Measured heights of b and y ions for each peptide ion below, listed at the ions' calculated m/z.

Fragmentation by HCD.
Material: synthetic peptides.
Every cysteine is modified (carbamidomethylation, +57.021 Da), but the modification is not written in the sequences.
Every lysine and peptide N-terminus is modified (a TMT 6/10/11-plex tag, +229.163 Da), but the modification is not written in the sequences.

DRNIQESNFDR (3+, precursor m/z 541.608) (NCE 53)
175.119	999	y1
251.153	280	b2(2+)
290.146	90	y2
308.174	170	b3(2+)
345.197	300	b1
364.716	60	b4(2+)
428.746	140	b5(2+)
437.214	80	y3
493.267	110	b6(2+)
501.298	50	b2
536.783	50	b7(2+)
551.257	50	y4
593.804	40	b8(2+)
615.341	20	b3
638.289	140	y5
767.332	60	y6
856.484	10	b5
895.390	30	y7
1008.474	10	y8

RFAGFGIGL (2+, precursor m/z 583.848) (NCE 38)
132.102	290	y1
189.123	599	y2
302.207	40	y3
331.203	70	b4(2+)
386.271	120	b1
404.737	130	b5(2+)
433.248	999	b6(2+)
489.790	300	b7(2+)
518.300	290	b8(2+)
533.340	20	b2
604.377	20	b3
661.398	70	b4
808.467	100	b5
865.488	719	b6
978.572	100	b7
1035.594	60	b8

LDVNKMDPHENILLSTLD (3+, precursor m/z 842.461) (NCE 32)
247.129	50	y2
343.254	10	b1
348.177	10	y3
458.281	30	b2
580.349	20	b6(2+)
637.863	999	b7(2+)
686.389	20	b8(2+)
754.918	40	b9(2+)
819.440	50	b10(2+)
876.461	70	b11(2+)
933.003	70	b12(2+)
989.545	60	b13(2+)
1046.087	20	b14(2+)
1251.658	10	y11
1274.718	30	b7

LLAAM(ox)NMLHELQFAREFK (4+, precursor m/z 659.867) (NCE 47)
343.254	460	b1
376.276	320	y1
456.338	569	b2
511.951	40	y10(3+)
513.800	70	y6(2+)
523.344	220	y2
527.375	879	b3
577.830	80	y7(2+)
598.413	999	b4
634.372	400	y8(2+)
652.387	160	y3
698.893	270	y9(2+)
745.448	150	b5
767.422	230	y10(2+)
823.964	50	y11(2+)
859.491	150	b6
1240.674	60	b9